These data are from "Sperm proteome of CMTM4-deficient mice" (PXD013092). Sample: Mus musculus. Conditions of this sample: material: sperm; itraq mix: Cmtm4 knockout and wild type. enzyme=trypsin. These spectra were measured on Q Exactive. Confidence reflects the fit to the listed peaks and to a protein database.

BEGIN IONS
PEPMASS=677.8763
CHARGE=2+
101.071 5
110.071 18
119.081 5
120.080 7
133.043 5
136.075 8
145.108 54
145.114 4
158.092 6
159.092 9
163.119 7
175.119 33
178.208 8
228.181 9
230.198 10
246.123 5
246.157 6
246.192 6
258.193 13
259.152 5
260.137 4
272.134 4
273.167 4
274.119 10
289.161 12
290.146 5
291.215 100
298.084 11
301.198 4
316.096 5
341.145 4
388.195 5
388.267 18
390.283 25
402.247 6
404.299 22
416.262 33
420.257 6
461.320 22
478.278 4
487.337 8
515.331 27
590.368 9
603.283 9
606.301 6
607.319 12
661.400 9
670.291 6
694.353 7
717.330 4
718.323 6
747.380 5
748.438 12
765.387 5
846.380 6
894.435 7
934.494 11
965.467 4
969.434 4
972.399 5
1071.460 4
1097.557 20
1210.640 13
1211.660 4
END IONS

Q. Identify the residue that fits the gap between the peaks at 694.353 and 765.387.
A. The gap comes to 71.034. The residue that fits is alanine (A), residue mass 71.037.

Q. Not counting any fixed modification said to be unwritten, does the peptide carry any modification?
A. Yes. Modification(s): an iTRAQ 4-plex tag on the N-terminus and an iTRAQ 4-plex tag on K10.

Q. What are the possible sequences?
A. (+144.10)-IYGESAEAVK(+144.10)
Chance of being right: 99%

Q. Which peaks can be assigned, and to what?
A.
* 136.08 = immonium Y
* 145.11 = intact tag
* 230.20 = a1
* 258.19 = b1
* 291.22 = y1
* 390.28 = y2
* 461.32 = y3
* 478.28 = b3
* 590.37 = y4
* 607.32 = b4
* 661.40 = y5
* 694.35 = b5
* 747.38 = b6-H2O
* 748.44 = y6
* 765.39 = b6
* 894.44 = b7
* 934.49 = y8
* 965.47 = b8
* 1097.56 = y9

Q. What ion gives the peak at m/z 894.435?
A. You are looking at b7 at m/z 894.435, which corresponds to the first 7 residues (IYGESAE), charge 1+.

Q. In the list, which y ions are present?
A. y1, y2, y3, y4, y5, y6, y8 and y9.

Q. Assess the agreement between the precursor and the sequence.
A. The deviation from the calculated m/z of 677.8765 is -0.2 ppm.

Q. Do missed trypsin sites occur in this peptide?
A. None present.